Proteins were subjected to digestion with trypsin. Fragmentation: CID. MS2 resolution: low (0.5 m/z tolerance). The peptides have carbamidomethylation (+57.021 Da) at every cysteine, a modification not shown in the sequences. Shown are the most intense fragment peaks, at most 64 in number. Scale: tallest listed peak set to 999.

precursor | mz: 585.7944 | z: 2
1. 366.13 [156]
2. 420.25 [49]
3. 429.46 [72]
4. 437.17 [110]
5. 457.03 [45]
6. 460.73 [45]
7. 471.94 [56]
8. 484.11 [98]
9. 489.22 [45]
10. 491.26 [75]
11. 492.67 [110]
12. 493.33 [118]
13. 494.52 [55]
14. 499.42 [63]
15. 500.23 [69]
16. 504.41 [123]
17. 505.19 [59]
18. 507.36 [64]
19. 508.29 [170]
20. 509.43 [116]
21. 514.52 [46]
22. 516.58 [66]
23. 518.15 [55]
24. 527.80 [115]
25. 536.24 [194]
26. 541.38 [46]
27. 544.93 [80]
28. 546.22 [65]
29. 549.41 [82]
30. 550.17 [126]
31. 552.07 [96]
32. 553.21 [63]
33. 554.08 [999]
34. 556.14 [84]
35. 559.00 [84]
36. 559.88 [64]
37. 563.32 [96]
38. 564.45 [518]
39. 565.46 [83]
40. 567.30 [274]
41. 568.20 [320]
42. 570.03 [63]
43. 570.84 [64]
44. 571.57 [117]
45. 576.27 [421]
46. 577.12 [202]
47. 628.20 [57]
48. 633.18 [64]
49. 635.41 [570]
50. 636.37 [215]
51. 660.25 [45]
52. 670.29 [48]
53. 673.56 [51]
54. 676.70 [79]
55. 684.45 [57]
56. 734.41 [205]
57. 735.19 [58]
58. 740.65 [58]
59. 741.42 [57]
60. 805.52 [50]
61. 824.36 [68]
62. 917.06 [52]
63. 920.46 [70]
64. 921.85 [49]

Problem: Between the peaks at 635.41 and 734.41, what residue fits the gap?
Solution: The match is valine (V): gap 99.00, residue mass 99.07.

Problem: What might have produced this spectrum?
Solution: YSDAVAAAM(+15.99)KK (very strong)

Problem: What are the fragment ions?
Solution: {"y_4": 493.33, "y_5": 564.45, "y_6": 635.41, "y_7": 734.41, "y_8": 805.52, "y_9": 920.46, "y_10²⁺": 504.41, "b_3": 366.13, "b_4": 437.17, "b_5": 536.24, "b_5-H2O": 518.15, "b_7-H2O": 660.25, "a_5": 508.29, "y_5 13C": 565.46, "y_6 13C": 636.37}

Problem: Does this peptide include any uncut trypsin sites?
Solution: Cleavage was missed after K10, for a total of 1.

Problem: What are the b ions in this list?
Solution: b3, b4 and b5.